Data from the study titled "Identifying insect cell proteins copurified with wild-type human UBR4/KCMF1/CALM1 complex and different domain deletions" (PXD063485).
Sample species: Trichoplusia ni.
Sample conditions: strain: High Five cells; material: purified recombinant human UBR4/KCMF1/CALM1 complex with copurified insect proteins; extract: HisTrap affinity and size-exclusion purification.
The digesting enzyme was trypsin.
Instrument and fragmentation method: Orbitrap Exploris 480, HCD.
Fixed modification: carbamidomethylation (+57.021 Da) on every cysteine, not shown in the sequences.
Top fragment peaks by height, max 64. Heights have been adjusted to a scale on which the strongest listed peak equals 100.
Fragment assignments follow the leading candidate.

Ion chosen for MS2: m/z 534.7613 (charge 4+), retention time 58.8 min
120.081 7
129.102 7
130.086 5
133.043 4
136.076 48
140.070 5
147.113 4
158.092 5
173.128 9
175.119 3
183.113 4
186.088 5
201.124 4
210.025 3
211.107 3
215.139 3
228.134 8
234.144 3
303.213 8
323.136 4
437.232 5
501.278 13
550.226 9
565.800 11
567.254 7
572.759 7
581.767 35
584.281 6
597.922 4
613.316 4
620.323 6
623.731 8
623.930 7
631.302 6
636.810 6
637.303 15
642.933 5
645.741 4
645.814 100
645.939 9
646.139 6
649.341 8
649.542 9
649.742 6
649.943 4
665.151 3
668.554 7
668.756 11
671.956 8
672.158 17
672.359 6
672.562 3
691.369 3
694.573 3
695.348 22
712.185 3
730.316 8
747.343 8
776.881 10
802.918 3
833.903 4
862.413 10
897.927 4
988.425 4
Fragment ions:
147.113: y1 +K
303.213: y2 +R
501.278: y8(2+)
565.800: y9(2+) +E
645.814: y10(2+) +C
695.348: y11(2+) +V
776.881: y12(2+) +Y
833.903: y13(2+) +N
862.413: y14(2+) +G
897.927: y15(2+) +A
228.134: b2 +LN
584.281: b6
747.343: b7 +Y
129.102: y1-18
130.086: y1-17
636.810: y10-18(2+)
637.303: y10-17(2+)
211.107: b2-17
567.254: b6-17
730.316: b7-17
988.425: b9-18
158.092: int(NA-28)
186.088: int(NA)
133.043: immonium C(cam)
136.076: immonium Y
Best hit: LNNAGNYVCEARNEIDRK - very strong
Elemental formula: C87H142N30O31S | Calculated monoisotopic mass: 2135.0178 Da | Precursor mass error: -0.8 ppm | Bond coverage: 11 of 17 | Measured neutral mass: 2135.016 Da